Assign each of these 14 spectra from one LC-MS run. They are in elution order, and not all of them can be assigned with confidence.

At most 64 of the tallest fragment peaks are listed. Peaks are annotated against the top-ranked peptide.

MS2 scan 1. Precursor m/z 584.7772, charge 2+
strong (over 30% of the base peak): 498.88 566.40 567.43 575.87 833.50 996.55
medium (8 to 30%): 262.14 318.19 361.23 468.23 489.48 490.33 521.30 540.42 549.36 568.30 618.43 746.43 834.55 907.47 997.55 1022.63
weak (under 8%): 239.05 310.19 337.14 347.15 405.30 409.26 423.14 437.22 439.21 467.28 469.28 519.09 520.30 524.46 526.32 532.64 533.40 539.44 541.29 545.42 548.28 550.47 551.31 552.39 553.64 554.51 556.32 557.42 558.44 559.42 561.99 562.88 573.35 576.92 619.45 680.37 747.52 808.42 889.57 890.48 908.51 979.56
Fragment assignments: y2 +DK at 262.14 | y3 +V at 361.23 | y4 +Q at 489.48 | y5 +E at 618.43 | y6 +Q at 746.43 | y7 +S at 833.50 | y8 +Y at 996.55 | y8++ at 498.88 | y9++ +T at 549.36 | b5 at 551.31 | b6 +E at 680.37 | b7 +Q at 808.42 | b8 +V at 907.47 | b9 +D at 1022.63 | y8-NH3 at 979.56 | y9-H2O++ at 540.42 | b3-H2O at 318.19 | b4-H2O at 405.30 | b5-H2O at 533.40 | b8-H2O at 889.57 | precursor-H2O++ at 575.87 | b5 isotope at 552.39 | y5 isotope at 619.45 | y6 isotope at 747.52 | y7 isotope at 834.55 | b8 isotope at 908.51 | y8 isotope at 997.55
Rank 1: ATYSQEQVDK
Match confidence: confident

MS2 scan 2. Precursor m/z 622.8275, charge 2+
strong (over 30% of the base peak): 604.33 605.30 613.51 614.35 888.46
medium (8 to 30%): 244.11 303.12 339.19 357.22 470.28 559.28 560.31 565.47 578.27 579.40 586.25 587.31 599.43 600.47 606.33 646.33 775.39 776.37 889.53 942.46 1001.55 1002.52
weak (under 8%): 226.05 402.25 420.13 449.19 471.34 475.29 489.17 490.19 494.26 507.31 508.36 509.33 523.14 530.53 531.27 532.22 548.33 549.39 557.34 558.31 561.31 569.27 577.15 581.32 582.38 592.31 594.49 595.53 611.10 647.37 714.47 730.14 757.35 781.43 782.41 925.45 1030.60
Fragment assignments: y3 +GVK at 303.12 | y6 +NNN[+0.9840] at 646.33 | y7 +E at 775.39 | y8 +I at 888.46 | y9 +L at 1001.55 | y10++ +K at 565.47 | b2 +DK at 244.11 | b3 +L at 357.22 | b4 +I at 470.28 | b5 +E at 599.43 | b8 +NNN[+0.9840] at 942.46 | y7-H2O at 757.35 | b2-H2O at 226.05 | b3-H2O at 339.19 | b5-H2O at 581.32 | b5-NH3 at 582.38 | b8-NH3 at 925.45 | precursor-H2O++ at 613.51 | b4 isotope at 471.34 | y6 isotope at 647.37 | y7 isotope at 776.37 | y8 isotope at 889.53 | y9 isotope at 1002.52
Rank 1: DKLIENNN[+0.9840]GVK
Match confidence: likely
Alternative assignments: DKLIEN[+0.9840]NNGVK (unlikely)
The doubt is over which residue is modified.

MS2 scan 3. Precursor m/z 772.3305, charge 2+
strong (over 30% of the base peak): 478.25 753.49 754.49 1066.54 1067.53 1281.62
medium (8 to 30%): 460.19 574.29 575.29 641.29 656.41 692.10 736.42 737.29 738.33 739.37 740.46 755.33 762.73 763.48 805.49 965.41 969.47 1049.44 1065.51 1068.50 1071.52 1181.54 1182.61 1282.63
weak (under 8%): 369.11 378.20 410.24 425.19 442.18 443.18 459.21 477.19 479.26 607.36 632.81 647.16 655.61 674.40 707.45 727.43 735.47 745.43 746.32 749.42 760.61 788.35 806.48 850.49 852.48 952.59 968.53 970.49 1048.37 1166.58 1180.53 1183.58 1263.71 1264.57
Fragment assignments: y4 at 478.25 | y5 +E at 607.36 | y7 +EN at 850.49 | y8 +N[+0.9840] at 965.41 | y10 +SN at 1166.58 | y11 +D at 1281.62 | y11++ at 641.29 | b3 +YVD at 378.20 | b9 at 1066.54 | y4-H2O at 460.19 | y11-H2O at 1263.71 | b7-H2O at 805.49 | b9-H2O at 1048.37 | b9-NH3 at 1049.44 | y4 isotope at 479.26 | b9 isotope at 1067.53 | y11 isotope at 1282.63
Rank 1: YVDSNN[+0.9840]ENEPFSK
Match confidence: possible
Alternative assignments: YVDSN[+0.9840]NENEPFSK (unlikely)
The doubt is over which residue is modified.

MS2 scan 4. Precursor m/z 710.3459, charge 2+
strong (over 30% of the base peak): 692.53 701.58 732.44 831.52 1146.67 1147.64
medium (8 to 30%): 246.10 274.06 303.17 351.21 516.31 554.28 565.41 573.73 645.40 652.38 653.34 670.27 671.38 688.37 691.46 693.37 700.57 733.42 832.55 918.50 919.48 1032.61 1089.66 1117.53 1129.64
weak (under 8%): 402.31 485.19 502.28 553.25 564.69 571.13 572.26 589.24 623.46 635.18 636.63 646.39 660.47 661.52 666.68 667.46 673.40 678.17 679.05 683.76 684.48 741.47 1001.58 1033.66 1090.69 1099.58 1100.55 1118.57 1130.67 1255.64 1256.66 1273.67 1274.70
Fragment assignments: y4 at 402.31 | y5 +N at 516.31 | y6 +E at 645.40 | y7 +S at 732.44 | y8 +V at 831.52 | y9 +S at 918.50 | y10 +N at 1032.61 | y11 +G at 1089.66 | y12 +G at 1146.67 | y12++ at 573.73 | b2 +SW at 274.06 | b5 +GGN at 502.28 | b6 +S at 589.24 | b7 +V at 688.37 | b11 at 1117.53 | b13 +GV at 1273.67 | y12-NH3 at 1129.64 | b5-NH3 at 485.19 | b6-H2O at 571.13 | b6-NH3 at 572.26 | b7-H2O at 670.27 | b10-NH3 at 1001.58 | b11-H2O at 1099.58 | b11-NH3 at 1100.55 | b13-H2O at 1255.64 | b13-NH3 at 1256.66 | a2 or y2 at 246.10 | a3 or y3 at 303.17 | precursor-H2O++ at 701.58 | y6 isotope at 646.39 | y7 isotope at 733.42 | y8 isotope at 832.55 | y9 isotope at 919.48 | y10 isotope at 1033.66 | y11 isotope at 1090.69 | b11 isotope at 1118.57 | y12-NH3 isotope at 1130.67 | y12 isotope at 1147.64 | b13 isotope at 1274.70
Rank 1: SWGGNSVSENVGVK
Match confidence: confident

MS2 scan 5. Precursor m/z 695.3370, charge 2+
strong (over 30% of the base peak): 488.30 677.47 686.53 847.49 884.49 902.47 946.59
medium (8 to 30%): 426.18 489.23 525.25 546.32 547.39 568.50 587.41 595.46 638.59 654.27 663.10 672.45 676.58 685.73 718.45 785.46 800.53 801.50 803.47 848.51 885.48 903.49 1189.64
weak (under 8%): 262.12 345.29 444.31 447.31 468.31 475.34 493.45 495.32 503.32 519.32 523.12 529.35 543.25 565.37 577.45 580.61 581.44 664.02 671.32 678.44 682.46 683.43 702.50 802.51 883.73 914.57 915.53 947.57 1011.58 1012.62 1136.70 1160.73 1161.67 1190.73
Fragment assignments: y2 +SR at 262.12 | y4 +PE at 488.30 | y5 +V at 587.41 | y6 +M at 718.45 | y7 +E at 847.49 | y8 +V at 946.59 | y11 +N[+0.9840]GA at 1189.64 | y11++ at 595.46 | b5 at 444.31 | b6 +V at 543.25 | b7 +E at 672.45 | b8 +M at 803.47 | b9 +V at 902.47 | b5-H2O at 426.18 | b8-H2O at 785.46 | b9-H2O at 884.49 | a4 at 345.29 | precursor-H2O++ at 686.53 | y4 isotope at 489.23 | y7 isotope at 848.51 | b9 isotope at 903.49 | y8 isotope at 947.57 | y11 isotope at 1190.73
Rank 1: TVN[+0.9840]GAVEMVPESR
Match confidence: probable

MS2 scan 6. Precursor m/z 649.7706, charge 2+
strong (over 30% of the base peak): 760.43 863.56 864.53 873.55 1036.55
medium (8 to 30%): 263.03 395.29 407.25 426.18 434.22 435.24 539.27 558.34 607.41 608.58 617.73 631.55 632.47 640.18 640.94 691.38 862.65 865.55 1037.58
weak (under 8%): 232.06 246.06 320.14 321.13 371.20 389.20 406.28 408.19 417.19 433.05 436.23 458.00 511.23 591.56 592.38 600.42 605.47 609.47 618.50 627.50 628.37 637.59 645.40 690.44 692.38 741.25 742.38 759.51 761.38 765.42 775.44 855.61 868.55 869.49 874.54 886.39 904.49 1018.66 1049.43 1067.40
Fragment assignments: y3 +YGR at 395.29 | y4 +Y at 558.34 | y5 +S at 645.40 | y6 +N[+0.9840] at 760.43 | y7 +L at 873.55 | y8 +Y at 1036.55 | y9++ +M[+15.9949] at 592.38 | b2 +DM[+15.9949] at 263.03 | b3 +Y at 426.18 | b4 +L at 539.27 | b6 +N[+0.9840]S at 741.25 | b7 +Y at 904.49 | b8 +Y at 1067.40 | b7-H2O at 886.39 | b8-H2O at 1049.43 | a4 at 511.23 | precursor-H2O++ at 640.94 | y6 isotope at 761.38 | y7 isotope at 874.54 | y8 isotope at 1037.58
Rank 1: DM[+15.9949]YLN[+0.9840]SYYGR
Match confidence: confident

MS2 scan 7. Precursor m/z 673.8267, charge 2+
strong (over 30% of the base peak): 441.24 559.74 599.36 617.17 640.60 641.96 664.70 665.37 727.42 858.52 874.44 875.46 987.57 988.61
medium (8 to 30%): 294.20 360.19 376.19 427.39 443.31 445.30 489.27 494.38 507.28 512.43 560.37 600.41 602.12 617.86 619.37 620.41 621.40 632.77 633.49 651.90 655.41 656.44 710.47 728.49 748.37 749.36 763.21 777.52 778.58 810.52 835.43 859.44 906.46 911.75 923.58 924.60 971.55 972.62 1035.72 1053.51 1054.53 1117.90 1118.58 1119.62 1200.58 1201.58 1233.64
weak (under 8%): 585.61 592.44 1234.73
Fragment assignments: y2 +FK at 294.20 | y3 +F at 441.24 | y4 +A at 512.43 | y5 +S at 599.36 | y6 +Q at 727.42 | y7 +M at 858.52 | y8 +I at 971.55 | y9 +M[+15.9949] at 1118.58 | y9++ at 559.74 | y10 +N[+0.9840] at 1233.64 | y10++ at 617.17 | b3 +IN[+0.9840]M[+15.9949] at 376.19 | b4 +I at 489.27 | b5 +M at 620.41 | b6 +Q at 748.37 | b7 +S at 835.43 | b8 +A at 906.46 | b9 +F at 1053.51 | b10 +F at 1200.58 | y4-H2O at 494.38 | a5 at 592.44 | precursor-H2O++ at 664.70 | y5 isotope at 600.41 | b5 isotope at 621.40 | y6 isotope at 728.49 | b6 isotope at 749.36 | y7 isotope at 859.44 | y8 isotope at 972.62 | b9 isotope at 1054.53 | y9 isotope at 1119.62 | b10 isotope at 1201.58 | y10 isotope at 1234.73
Rank 1: IN[+0.9840]M[+15.9949]IMQSAFFK
Match confidence: likely
Alternative assignments: IN[+0.9840]MIM[+15.9949]QSAFFK (unlikely)
The doubt is over which residue is modified.

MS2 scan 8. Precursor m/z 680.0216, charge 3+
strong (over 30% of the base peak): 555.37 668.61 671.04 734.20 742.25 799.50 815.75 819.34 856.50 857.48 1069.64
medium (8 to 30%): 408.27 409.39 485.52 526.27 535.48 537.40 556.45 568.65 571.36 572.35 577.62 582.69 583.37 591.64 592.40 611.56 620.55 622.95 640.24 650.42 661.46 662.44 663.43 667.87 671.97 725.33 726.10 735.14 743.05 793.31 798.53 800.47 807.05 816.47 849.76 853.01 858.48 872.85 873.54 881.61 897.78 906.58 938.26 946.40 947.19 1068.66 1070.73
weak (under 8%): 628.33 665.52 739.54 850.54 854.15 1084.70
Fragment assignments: y3 +NFK at 408.27 | y4 +Y at 571.36 | y6 +DL at 799.50 | y7 +G at 856.50 | y8++ +I at 485.52 | y12++ at 650.42 | y14++ +PS at 742.25 | y17++ +INT at 906.58 | b5 at 555.37 | b7 +PS at 739.54 | b11 at 1069.64 | b11++ at 535.48 | b13++ +IG at 620.55 | b16++ +DLY at 815.75 | b5-H2O at 537.40 | b13-H2O++ at 611.56 | a8 at 798.53 | b5 isotope at 556.45 | y4 isotope at 572.35 | b11 isotope at 1070.73
Rank 1: ILINTPSSQ[+0.9840]GGIGDLYNFK
Match confidence: possible
Alternative assignments: ILINTPSSQGGIGDLYN[+0.9840]FK (unlikely)
The doubt is over which residue is modified.

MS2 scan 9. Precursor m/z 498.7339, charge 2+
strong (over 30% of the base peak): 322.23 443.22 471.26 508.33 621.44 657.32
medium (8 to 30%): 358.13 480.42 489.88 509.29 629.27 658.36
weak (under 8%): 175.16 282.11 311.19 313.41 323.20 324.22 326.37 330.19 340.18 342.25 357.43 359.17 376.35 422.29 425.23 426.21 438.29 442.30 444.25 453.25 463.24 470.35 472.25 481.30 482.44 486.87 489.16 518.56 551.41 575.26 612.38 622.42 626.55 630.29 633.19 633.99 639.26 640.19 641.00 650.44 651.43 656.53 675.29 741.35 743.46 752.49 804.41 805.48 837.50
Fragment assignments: y1 +R at 175.16 | y2 +F at 322.23 | y3 +W at 508.33 | y4 +L at 621.44 | b4 at 489.16 | b5 +W at 675.29 | b3-H2O at 358.13 | b4-H2O at 471.26 | b5-H2O at 657.32 | b6-H2O at 804.41 | precursor-H2O++ at 489.88 | y3 isotope at 509.29 | y4 isotope at 622.42 | b5-H2O isotope at 658.36 | b6-H2O isotope at 805.48
Rank 1: EN[+0.9840]MLWFR
Match confidence: confident

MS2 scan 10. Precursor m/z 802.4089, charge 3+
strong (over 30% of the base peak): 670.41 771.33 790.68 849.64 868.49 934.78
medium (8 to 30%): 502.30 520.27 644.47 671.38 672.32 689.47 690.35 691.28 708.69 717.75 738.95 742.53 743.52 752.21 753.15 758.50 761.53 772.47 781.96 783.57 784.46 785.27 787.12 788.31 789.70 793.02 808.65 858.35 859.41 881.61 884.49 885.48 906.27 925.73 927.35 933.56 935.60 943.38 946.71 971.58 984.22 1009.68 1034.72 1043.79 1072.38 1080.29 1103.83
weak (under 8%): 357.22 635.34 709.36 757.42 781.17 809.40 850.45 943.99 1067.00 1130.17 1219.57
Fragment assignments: y3 +PIK at 357.22 | y6 +PSE at 670.41 | y7 +T at 771.33 | y8 +L at 884.49 | y9 +S at 971.58 | y12++ +TNT at 644.47 | y20++ at 1043.79 | b5 at 520.27 | b7 +GI at 690.35 | b12 at 1219.57 | b15++ +NTS at 761.53 | b17++ +LT at 868.49 | b22++ at 1130.17 | y12-H2O++ at 635.34 | y16-H2O++ at 849.64 | b5-H2O at 502.30 | y6 isotope at 671.38 | b7 isotope at 691.28 | y7 isotope at 772.47 | y8 isotope at 885.48
Rank 1: N[+0.9840]GFTVGIVDDVTNTSLTPSEPIK
Match confidence: probable

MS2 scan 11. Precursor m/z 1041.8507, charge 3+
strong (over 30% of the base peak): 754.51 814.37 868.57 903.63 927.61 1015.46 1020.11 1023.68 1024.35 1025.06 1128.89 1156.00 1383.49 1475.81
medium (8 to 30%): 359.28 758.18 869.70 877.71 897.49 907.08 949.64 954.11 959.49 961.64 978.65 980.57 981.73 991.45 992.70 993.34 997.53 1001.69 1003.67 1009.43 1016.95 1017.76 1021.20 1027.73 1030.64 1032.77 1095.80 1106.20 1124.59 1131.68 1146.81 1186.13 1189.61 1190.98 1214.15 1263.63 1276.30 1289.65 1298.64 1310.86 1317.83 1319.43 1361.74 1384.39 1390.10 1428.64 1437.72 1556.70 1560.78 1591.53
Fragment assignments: y3 +PSR at 359.28 | y7 at 754.51 | y8 +N at 868.57 | y9 +L at 981.73 | y17++ at 903.63 | y21++ at 1156.00 | b7 at 814.37 | b10 +PFM at 1189.61 | b18++ at 1015.46 | b20++ +IL at 1128.89 | b25++ at 1383.49 | y14-H2O++ at 758.18 | y21-H2O++ at 1146.81 | b24-H2O++ at 1317.83 | y8 isotope at 869.70
Rank 1: VLPEEDMPFMEN[+0.9840]GTPLDIILNPQGIPSR
Match confidence: likely

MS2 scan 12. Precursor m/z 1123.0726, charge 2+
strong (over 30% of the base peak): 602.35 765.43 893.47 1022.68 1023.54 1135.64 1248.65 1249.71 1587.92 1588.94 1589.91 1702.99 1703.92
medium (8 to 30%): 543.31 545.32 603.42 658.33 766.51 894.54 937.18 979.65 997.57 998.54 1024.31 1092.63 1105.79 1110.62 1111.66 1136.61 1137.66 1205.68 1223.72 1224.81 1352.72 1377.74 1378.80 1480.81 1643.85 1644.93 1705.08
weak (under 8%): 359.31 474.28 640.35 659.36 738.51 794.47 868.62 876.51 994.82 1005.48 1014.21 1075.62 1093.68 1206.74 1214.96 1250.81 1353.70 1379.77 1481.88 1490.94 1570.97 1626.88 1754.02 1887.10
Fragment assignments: y3 +ALR at 359.31 | y4 +D at 474.28 | y5 +A at 545.32 | y6 +G at 602.35 | y7 +Y at 765.43 | y8 +Q at 893.47 | y9 +E at 1022.68 | y10 +I at 1135.64 | y11 +I at 1248.65 | y12 +E at 1377.74 | y13 +L at 1490.94 | y14 +P at 1587.92 | y14++ at 794.47 | y15 +D at 1702.99 | y17++ +GI at 937.18 | y18++ +N[+0.9840] at 994.82 | b6 at 543.31 | b7 +D at 658.33 | b9 +PL at 868.62 | b10 +E at 997.57 | b11 +I at 1110.62 | b12 +I at 1223.72 | b13 +E at 1352.72 | b14 +Q at 1480.81 | b15 +Y at 1643.85 | b18 +GAD at 1887.10 | y8-NH3 at 876.51 | y9-NH3 at 1005.48 | y14-NH3 at 1570.97 | y19-H2O++ at 1014.21 | b7-H2O at 640.35 | b8-NH3 at 738.51 | b11-H2O at 1092.63 | b12-H2O at 1205.68 | b15-NH3 at 1626.88 | b17-H2O at 1754.02 | y6 isotope at 603.42 | b7 isotope at 659.36 | y7 isotope at 766.51 | y8 isotope at 894.54 | b10 isotope at 998.54 | y9 isotope at 1023.54 | b11 isotope at 1111.66 | y10 isotope at 1136.61 | b12 isotope at 1224.81 | y11 isotope at 1249.71 | b13 isotope at 1353.70 | y12 isotope at 1378.80 | b14 isotope at 1481.88 | y14 isotope at 1588.94 | b15 isotope at 1644.93 | y15 isotope at 1703.92
Rank 1: SLGN[+0.9840]GIDPLEIIEQYGADALR
Match confidence: probable

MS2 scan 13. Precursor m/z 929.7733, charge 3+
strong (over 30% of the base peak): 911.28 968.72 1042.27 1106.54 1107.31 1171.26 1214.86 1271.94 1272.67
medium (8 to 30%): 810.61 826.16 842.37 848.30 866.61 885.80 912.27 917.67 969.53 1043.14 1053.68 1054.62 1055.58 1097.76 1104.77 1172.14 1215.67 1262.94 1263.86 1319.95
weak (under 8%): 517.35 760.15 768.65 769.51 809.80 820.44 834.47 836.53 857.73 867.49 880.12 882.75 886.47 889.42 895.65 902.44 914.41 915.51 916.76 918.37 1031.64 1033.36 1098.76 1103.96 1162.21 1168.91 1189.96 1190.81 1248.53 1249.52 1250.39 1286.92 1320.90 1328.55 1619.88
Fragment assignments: y4 at 517.35 | y14++ at 768.65 | y15++ +D at 826.16 | y16++ +L at 882.75 | y17++ +G at 911.28 | y18++ +N[+0.9840] at 968.72 | y19++ +F at 1042.27 | y20++ +E at 1106.54 | y21++ +E at 1171.26 | y22++ +S at 1214.86 | y23++ +D at 1271.94 | y24++ +I at 1328.55 | y20-H2O++ at 1097.76 | b7-H2O at 834.47 | y24-H2O++ or y24-NH3++ at 1319.95
Rank 1: MIDSEEFN[+0.9840]GLDASEGFEGIIDKLEK
Match confidence: possible

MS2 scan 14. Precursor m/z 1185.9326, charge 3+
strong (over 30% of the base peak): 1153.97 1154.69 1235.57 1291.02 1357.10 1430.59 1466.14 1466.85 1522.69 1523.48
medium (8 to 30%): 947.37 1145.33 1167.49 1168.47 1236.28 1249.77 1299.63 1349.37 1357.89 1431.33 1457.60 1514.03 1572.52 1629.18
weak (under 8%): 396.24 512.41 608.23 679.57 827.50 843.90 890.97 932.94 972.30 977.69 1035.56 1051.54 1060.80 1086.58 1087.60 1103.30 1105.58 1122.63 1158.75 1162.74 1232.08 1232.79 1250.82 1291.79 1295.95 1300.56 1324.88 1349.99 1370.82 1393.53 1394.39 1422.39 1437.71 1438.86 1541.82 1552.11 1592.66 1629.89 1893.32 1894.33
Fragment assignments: y11 at 1324.88 | y12 +L at 1437.71 | y15++ +N[+0.9840]DI at 890.97 | y16++ +L at 947.37 | y19++ +NSD at 1105.58 | y20++ +P at 1153.97 | y21++ +Y at 1235.57 | y22++ +Q at 1299.63 | y23++ +D at 1357.10 | y24++ +F at 1430.59 | y25++ +A at 1466.14 | y26++ +I at 1522.69 | y27++ +V at 1572.52 | y28++ +N at 1629.18 | b6 at 512.41 | b11 at 1086.58 | b12 +Y at 1249.77 | b22++ at 1167.49 | y20-H2O++ at 1145.33 | y26-H2O++ at 1514.03 | b5-NH3 at 396.24 | y25-H2O++ or y25-NH3++ at 1457.60 | b12 isotope at 1250.82
Rank 1: GLGANVIAFDQYPNSDLN[+0.9840]DILTYKDSLEDLLK
Match confidence: likely
Alternative assignments: GLGANVIAFDQYPN[+0.9840]SDLNDILTYKDSLEDLLK (unlikely)
The doubt is over which residue is modified.

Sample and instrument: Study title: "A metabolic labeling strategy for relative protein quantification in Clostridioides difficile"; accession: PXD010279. Derived from Clostridioides difficile 630. The study establishes 15N metabolic labeling for relative protein quantification in Clostridioides difficile 630Δerm. Cytosolic proteomes of cells grown in complex medium (BHI) and two minimal media (CDMM, CDCM), harvested in late exponential and early stationary phase in biological triplicates, were spiked with a 15N-labelled heavy standard and compared with label-free quantification (NSAF, LFQ). The sample: strain: 630Δerm; material: cells; extract: cytosolic protein fraction; medium: brain heart infusion (BHI) complex medium; time: late exponential phase; internal standard: 15N-labelled cells grown on 15N-CDCM. Digestion enzyme: trypsin. Measured on LTQ Orbitrap Velos (CID). Fragments were measured at unit resolution, so match them within 0.5 m/z.